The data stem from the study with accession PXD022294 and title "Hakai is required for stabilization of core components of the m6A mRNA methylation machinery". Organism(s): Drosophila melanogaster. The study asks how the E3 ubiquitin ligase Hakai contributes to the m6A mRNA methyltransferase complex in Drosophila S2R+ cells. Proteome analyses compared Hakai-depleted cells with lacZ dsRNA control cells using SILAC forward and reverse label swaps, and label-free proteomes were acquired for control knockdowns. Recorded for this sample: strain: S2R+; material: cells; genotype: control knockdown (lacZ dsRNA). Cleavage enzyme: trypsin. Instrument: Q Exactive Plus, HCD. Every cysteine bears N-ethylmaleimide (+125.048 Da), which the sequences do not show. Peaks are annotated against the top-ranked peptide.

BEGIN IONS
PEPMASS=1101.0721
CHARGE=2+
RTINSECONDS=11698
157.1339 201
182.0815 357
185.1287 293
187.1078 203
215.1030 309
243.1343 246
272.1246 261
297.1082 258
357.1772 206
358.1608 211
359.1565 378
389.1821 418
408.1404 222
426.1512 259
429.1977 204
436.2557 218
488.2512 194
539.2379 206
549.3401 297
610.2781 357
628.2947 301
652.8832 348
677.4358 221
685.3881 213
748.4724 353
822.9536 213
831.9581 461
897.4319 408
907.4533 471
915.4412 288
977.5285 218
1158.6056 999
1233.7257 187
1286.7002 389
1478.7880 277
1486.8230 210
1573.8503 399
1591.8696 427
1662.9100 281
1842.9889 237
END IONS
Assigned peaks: 182.0815: y1+ +Y, 297.1082: y2+ +D, 426.1512: y3+ +E, 539.2379: y4+ +I, 610.2781: y5+ +A, 1158.6056: y10+, 1286.7002: y11+ +K, 1486.8230: y13+ +SI, 1573.8503: y14+ +S, 822.9536: y15++ +A, 1842.9889: y17+ +PT, 215.1030: b2+ +DV, 272.1246: b3+ +G, 359.1565: b4+ +S, 628.2947: b7+ +PTA, 915.4412: b10+ +SSI, 1478.7880: b15+, 1591.8696: b16+ +I, 1662.9100: b17+ +A, 831.9581: b17++, 408.1404: y3-H2O+, 897.4319: b10-H2O+, 187.1078: a2+, 157.1339: IA-CO internal, 185.1287: IA internal, 243.1343: IE internal, 357.1772: SPTA internal, 358.1608: IED internal, 429.1977: AIED internal, 436.2557: PPQI internal, 549.3401: PPQII internal
Call: DVGSPTASSIKPPQIIAIEDY (0.99)
PTMs: none
Molecular formula: C98H157N23O34
Mass error: +1.5 ppm
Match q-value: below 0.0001